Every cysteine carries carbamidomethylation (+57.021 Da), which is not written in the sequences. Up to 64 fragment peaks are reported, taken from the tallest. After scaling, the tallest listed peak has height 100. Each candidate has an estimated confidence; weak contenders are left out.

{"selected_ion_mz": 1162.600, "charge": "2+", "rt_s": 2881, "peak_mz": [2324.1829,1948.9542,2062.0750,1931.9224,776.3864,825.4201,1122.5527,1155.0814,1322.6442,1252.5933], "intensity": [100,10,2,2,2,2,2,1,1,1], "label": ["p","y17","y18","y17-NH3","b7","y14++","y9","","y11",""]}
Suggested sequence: VYLPSDTIIAESFNNEVERK (0.90)
Intensity explained: 98%; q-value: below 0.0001; Protein match: Phosphoglycerate kinase (pgk, A0A3M7LE31)

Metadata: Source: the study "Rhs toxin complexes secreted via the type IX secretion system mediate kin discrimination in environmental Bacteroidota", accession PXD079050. Organism of origin: Chryseobacterium nematophagum. Recorded for this sample: material: culture supernatant (secreted proteins); genotype: wild type; time: overnight culture; extract: TCA precipitation. Enzymatic digestion was performed using trypsin. Acquisition instrument: timsTOF HT.